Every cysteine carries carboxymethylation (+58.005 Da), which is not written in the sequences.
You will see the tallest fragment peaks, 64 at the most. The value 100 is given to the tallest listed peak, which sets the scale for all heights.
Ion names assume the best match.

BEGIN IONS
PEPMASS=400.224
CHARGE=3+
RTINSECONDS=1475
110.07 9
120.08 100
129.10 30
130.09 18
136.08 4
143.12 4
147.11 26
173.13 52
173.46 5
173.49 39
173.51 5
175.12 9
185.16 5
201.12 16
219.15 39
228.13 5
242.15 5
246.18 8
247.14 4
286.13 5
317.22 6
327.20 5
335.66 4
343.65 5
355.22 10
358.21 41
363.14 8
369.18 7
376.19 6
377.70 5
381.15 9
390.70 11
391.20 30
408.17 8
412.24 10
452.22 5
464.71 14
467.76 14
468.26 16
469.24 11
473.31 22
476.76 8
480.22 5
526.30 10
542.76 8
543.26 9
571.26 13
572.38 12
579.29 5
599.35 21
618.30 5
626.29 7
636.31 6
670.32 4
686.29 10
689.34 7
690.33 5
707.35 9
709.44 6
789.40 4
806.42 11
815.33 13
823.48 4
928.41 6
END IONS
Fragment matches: y1 = 147.11, y2 = 246.18, y3 = 317.22, y5 = 473.31, y6 = 572.38, y7 = 709.44, y7++ = 355.22, y8 = 823.48, y8++ = 412.24, y9++ = 476.76, y10++ = 526.30, b2 = 247.14, y1-H2O = 129.10, y1-NH3 = 130.09, y9-H2O++ = 467.76, a2 = 219.15, int GVA = 228.13, int VGVA = 327.20, int ENH-H2O = 363.14, int ENH = 381.15, int VENH = 480.22, imm. H = 110.07, imm. F = 120.08, y9-H2O++ iso1 = 468.26
Match: FVENHVGVAVK
Assignment confidence: very strong
Alternatives: n/a
Modified residues: none; Calculated monoisotopic mass: 1197.6506 Da; Explained intensity: 47%; Bond coverage: 9 of 10; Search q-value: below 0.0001; Order taken from the database: G7-V8

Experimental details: Species sampled: Sus scrofa. Conditions of this sample: material: vocal fold; treatment: native (not decellularized). Proteins were subjected to digestion with trypsin. Measured on Orbitrap Fusion.